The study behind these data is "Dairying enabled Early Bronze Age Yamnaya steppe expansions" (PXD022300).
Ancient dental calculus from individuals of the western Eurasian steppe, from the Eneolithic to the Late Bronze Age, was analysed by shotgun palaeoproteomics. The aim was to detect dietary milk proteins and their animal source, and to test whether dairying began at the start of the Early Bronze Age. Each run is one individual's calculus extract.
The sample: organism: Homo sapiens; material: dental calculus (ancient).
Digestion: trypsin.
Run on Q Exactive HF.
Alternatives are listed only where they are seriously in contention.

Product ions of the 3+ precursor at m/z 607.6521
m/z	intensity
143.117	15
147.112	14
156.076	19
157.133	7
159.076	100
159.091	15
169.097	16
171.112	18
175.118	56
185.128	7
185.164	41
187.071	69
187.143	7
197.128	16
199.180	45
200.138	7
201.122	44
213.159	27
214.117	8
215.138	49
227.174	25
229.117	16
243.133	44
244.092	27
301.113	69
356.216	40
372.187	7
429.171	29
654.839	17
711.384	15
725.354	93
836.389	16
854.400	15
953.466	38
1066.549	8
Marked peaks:
  159.076 a2
  725.354 y7
  187.071 b2
  301.113 b4
  215.138 int(LE-CO)
  199.180 int(LL-CO)
  201.122 int(VE-CO)
  243.133 int(LE)
  185.164 int(VL-CO)
  356.216 int(LLE)
  953.466 y9
  429.171 y4
  244.092 b3
  213.159 int(VL)
  227.174 int(LL)
  156.076 y1
  654.839 y12^2
  229.117 int(VE)
  169.097 int(PA)
  836.389 y8-H2O
  854.400 y8
  711.384 y13^2
  1066.549 y10
  214.117 int(GGV)
  200.138 int(AK)
Leading candidate: DAGGVLLELVEPAKDASH (secure)
Modified residues: none; Chemical formula: C79H129N21O28; Theoretical neutral mass: 1819.9316 Da; Precursor mass error: +1.6 ppm; Intensity explained: 84%; Bond coverage: 11 of 17; Residues the ladder does not order: D1-A2, L7-E8, P12-K14, D15-S17